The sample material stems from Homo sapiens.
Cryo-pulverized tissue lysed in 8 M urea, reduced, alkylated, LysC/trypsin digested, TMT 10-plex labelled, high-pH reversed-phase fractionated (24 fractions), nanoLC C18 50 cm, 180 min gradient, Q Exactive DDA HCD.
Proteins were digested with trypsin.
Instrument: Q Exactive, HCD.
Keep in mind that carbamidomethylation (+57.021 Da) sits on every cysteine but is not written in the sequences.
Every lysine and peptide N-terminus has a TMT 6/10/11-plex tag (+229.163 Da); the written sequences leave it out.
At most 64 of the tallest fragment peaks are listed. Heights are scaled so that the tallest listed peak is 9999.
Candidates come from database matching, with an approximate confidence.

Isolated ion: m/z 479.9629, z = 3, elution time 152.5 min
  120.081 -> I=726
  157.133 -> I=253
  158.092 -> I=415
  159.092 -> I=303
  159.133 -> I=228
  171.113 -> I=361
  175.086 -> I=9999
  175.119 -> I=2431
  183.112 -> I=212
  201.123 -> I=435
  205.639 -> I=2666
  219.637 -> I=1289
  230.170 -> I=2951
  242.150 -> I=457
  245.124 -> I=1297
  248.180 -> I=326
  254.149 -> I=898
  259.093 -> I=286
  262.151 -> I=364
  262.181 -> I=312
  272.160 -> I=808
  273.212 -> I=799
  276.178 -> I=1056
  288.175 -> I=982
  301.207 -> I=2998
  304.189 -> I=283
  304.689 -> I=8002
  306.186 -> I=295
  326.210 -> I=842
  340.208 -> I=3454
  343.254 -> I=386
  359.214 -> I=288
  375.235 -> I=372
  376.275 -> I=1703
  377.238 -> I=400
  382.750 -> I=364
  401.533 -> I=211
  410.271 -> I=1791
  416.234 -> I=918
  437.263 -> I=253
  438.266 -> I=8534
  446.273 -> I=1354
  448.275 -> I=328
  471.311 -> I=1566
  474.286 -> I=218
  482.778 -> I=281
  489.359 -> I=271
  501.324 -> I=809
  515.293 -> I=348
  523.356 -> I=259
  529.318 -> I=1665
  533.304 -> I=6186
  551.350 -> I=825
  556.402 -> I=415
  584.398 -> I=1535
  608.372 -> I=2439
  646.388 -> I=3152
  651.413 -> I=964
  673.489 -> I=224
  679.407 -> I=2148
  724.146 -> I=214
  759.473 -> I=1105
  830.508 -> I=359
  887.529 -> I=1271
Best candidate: AHLGALLSALSR
ID confidence: secure
Mods: only the fixed ones | Calculated mass: 1436.8666 Da | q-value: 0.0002 | Order not shown by the fragments: none
Ions assigned:
  120.081 -> I=726 ?
  157.133 -> I=253 ?
  158.092 -> I=415 y1-NH3
  159.092 -> I=303 ?
  159.133 -> I=228 ?
  171.113 -> I=361 LG internal
  175.086 -> I=9999 ?
  175.119 -> I=2431 y1
  183.112 -> I=212 LS-H2O internal
  201.123 -> I=435 LS internal
  205.639 -> I=2666 ?
  219.637 -> I=1289 b2(2+)
  230.170 -> I=2951 tag ion
  242.150 -> I=457 LGA internal
  245.124 -> I=1297 y2-NH3
  248.180 -> I=326 ?
  254.149 -> I=898 LSA-H2O internal
  259.093 -> I=286 ?
  262.151 -> I=364 y2
  262.181 -> I=312 ?
  272.160 -> I=808 LSA internal
  273.212 -> I=799 a1
  276.178 -> I=1056 b3(2+)
  288.175 -> I=982 ?
  301.207 -> I=2998 b1
  304.189 -> I=283 ?
  304.689 -> I=8002 b4(2+)
  306.186 -> I=295 ?
  326.210 -> I=842 ?
  340.208 -> I=3454 b5(2+)
  343.254 -> I=386 ?
  359.214 -> I=288 ?
  375.235 -> I=372 y3
  376.275 -> I=1703 ?
  377.238 -> I=400 ?
  382.750 -> I=364 ?
  401.533 -> I=211 ?
  410.271 -> I=1791 a2
  416.234 -> I=918 ?
  437.263 -> I=253 ?
  438.266 -> I=8534 b2
  446.273 -> I=1354 y4
  448.275 -> I=328 ?
  471.311 -> I=1566 ?
  474.286 -> I=218 precursor-NH3(3+)
  482.778 -> I=281 ?
  489.359 -> I=271 ?
  501.324 -> I=809 ?
  515.293 -> I=348 y5-H2O
  523.356 -> I=259 a3
  529.318 -> I=1665 ?
  533.304 -> I=6186 y5
  551.350 -> I=825 b3
  556.402 -> I=415 ?
  584.398 -> I=1535 ?
  608.372 -> I=2439 b4
  646.388 -> I=3152 y6
  651.413 -> I=964 a5
  673.489 -> I=224 ?
  679.407 -> I=2148 b5
  724.146 -> I=214 ?
  759.473 -> I=1105 y7
  830.508 -> I=359 y8
  887.529 -> I=1271 y9